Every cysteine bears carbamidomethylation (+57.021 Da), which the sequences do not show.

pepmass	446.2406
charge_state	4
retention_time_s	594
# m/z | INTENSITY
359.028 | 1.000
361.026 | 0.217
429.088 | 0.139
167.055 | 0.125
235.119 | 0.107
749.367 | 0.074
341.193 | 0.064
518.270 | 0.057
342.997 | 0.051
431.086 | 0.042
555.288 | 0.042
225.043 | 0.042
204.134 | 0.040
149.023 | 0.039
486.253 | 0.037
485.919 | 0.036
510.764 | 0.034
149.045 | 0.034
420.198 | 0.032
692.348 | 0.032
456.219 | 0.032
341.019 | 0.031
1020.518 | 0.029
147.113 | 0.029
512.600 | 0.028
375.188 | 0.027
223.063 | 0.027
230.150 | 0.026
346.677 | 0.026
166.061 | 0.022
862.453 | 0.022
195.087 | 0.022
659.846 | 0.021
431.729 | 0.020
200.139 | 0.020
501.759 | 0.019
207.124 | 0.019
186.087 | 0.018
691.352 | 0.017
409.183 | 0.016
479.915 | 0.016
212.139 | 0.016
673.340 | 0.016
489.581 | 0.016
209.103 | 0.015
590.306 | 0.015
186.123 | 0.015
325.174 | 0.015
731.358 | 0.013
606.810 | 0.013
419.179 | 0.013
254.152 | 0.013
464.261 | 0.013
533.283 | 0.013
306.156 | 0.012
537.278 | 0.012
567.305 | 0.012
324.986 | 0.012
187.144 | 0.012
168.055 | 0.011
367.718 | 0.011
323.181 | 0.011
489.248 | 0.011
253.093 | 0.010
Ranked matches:
* TKPHANIGTIGHVDHGK (99%)
Chemical formula: C77H124N26O23; Calculated monoisotopic mass: 1780.9333 Da; Error: +0.0 ppm; Intensity explained: 28%; Precursor neutral mass: 1780.933 Da; Stretches of unproven order: T1-K2, A5-N6, G8-T9
Fragment matches:
mz,ion
147.113,y1
204.134,y2
341.193,y3
456.219,y4
555.288,y5
692.348,y6
346.677,y6^2+
749.367,y7
375.188,y7^2+
862.453,y8
431.729,y8^2+
1020.518,y10
510.764,y10^2+
567.305,y11^2+
659.846,y13^2+
485.919,y14^3+
518.270,y15^3+
230.150,b2
464.261,b4
325.174,b6^2+
186.123,y2-18
323.181,y3-18
537.278,y5-18
731.358,y7-18
501.759,y10-18^2+
212.139,b2-18
306.156,int PHA
409.183,int GHVD
420.198,int PHAN
533.283,int PHANI
590.306,int PHANIG
486.253,y14^3+ 13C

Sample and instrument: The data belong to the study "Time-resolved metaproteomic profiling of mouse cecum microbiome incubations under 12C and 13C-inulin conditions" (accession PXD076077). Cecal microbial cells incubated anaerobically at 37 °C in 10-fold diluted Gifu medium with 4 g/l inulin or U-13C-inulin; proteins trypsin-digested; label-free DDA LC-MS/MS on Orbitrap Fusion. The proteins underwent trypsin digestion. Mass spectrometer: Orbitrap Fusion. Fragmentation method: HCD.